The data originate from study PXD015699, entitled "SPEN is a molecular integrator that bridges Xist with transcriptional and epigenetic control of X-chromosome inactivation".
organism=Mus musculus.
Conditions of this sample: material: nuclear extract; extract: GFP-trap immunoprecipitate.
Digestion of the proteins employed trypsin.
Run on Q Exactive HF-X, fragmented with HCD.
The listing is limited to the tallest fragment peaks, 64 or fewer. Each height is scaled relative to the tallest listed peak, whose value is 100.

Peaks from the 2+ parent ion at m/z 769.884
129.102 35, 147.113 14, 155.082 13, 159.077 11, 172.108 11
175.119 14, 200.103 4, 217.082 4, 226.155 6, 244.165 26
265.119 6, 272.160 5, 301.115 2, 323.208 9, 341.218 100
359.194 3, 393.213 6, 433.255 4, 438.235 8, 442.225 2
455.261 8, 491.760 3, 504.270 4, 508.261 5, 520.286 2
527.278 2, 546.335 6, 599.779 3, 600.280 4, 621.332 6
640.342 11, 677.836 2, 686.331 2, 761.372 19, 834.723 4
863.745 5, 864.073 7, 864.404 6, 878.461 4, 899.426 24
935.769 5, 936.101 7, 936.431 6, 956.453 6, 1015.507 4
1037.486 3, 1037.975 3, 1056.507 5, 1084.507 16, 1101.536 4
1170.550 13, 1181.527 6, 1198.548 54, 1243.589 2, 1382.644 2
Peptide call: RYLSTYDGQNPPK
Est. probability: 0.99
Mods: none; Backbone bonds with an ion: 9 of 12; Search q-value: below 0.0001; Source protein: NF-kappa-B-repressing factor (Nkrf, Q8BY02); Taxon: Mus musculus; Neutral mass: 1537.753 Da; Order not shown by the fragments: R1-L3, Y6-D7
Fragment matches:
y1	147.113
y2	244.165
y3	341.218
y4	455.261
y6	640.342
b3	433.255
b4	520.286
b5	621.332
b7	899.426
b8	956.453
b9	1084.507
b10	1198.548
b10++	599.779
y1-H2O	129.102
y2-H2O	226.155
y3-H2O	323.208
y4-NH3	438.235
b10-NH3	1181.527
a9	1056.507
a10	1170.550
precursor-NH3++	761.372
int(TY)	265.119
int(DGQ)	301.115
b10++ M+1	600.280